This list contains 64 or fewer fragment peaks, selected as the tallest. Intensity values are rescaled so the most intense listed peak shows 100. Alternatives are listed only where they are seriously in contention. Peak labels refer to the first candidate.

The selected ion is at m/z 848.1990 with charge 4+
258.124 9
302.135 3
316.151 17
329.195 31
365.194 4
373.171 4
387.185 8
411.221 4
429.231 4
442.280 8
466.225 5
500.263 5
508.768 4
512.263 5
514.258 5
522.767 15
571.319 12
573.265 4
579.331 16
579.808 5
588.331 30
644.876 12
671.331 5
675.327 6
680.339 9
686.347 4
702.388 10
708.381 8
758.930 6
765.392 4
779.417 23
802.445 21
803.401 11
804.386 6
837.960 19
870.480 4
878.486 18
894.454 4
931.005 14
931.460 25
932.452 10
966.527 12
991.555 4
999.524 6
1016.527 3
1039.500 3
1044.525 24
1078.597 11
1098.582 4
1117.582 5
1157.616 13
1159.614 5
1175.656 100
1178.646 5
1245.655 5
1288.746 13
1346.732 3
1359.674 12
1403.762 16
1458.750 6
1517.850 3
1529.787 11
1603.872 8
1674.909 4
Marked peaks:
y3 +PGR	329.195
y4 +L	442.280
y5 +H	579.331
y6 +E	708.381
y7 +A	779.417
y8 +V	878.486
y10 +SL	1078.597
y11 +P	1175.656
y11++	588.331
y12 +L	1288.746
y12++	644.876
y13 +D	1403.762
y13++	702.388
y14++ +L	758.930
y15 +S	1603.872
y15++	802.445
y16 +A	1674.909
y16++	837.960
y17++ +W	931.005
y18++ +A	966.527
b3 +VQH	365.194
b4 +F	512.263
b5 +Y	675.327
b7++ +QQ	466.225
b8 +L	1044.525
b8++	522.767
b9 +L	1157.616
b11 +SD	1359.674
b11++	680.339
b12 +V	1458.750
b13 +A	1529.787
b13++	765.392
b8-NH3++	514.258
b11-H2O++	671.331
a8	1016.527
int AW	258.124
int SDV	302.135
int LSD	316.151
int SDVA	373.171
int ASLD	387.185
Putative peptide: VQHFYQQLLSDVAWASLDLPSLVAEHLPGR
Confidence in the match: 99%
Modified residues: none
Cleavages seen: 22 of 29
Organism: Homo sapiens
Precursor neutral mass: 3388.767 Da
Order taken from the database: V1-H3, S10-D11, S21-L22, P28-R30

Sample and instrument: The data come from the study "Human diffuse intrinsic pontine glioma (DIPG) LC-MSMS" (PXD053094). Sampled organism(s): Homo sapiens. The sample: material: anti-Flag immunoprecipitate from whole-cell lysate; extract: Flag affinity pull-down, SDS-PAGE gel bands. The protease here was trypsin. Fragmentation was carried out by HCD, with Q Exactive HF as the instrument.